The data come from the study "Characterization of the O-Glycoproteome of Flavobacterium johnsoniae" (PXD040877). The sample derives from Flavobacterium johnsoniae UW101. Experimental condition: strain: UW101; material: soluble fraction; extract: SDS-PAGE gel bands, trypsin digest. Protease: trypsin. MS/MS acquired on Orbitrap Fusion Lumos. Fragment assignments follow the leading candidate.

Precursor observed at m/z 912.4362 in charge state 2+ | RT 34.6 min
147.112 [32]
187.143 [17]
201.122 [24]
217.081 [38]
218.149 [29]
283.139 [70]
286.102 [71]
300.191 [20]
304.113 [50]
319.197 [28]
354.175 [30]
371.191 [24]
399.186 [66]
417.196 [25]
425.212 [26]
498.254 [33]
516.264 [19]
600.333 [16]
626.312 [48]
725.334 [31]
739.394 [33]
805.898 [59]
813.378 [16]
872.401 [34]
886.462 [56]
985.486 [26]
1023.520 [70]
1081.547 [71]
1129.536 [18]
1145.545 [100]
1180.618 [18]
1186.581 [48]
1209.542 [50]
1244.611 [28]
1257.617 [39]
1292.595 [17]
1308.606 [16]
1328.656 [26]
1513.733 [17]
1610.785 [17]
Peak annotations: 147.112 [y1 +K], 1209.542 [y11], 1308.606 [y12 +V], 217.081 [b2 +SE], 304.113 [b3 +S], 417.196 [b4 +L], 516.264 [b5 +V], 600.333 [y6-CH4SO], 1145.545 [y11-CH4SO], 1244.611 [y12-CH4SO], 286.102 [b3-H2O], 399.186 [b4-H2O], 498.254 [b5-H2O], 300.191 [internal SLV], 371.191 [internal LAEG]
Best candidate: SESLVVPTM[Oxidation]AEM[Oxidation]LAEGK (90%)
Mods: oxidation on M9 and oxidation on M12
Molecular formula: C76H130N18O29S2
Error: -6.3 ppm
Intensity explained: 40%
Cleavages seen: 6 of 16
Observed mass: 1822.858 Da
Order not shown by the fragments: S1-E2, P7-G16
Probable co-eluting peptide: LTPGQAAYHFISGYTAK, charge 2, m/z 912.96; its peaks: 218.149 [y2], 319.197 [y3], 626.312 [y6], 739.394 [y7], 886.462 [y8], 1023.520 [y9], 1186.581 [y10], 1257.617 [y11], 1328.656 [y12], 1513.733 [y14], 1610.785 [y15]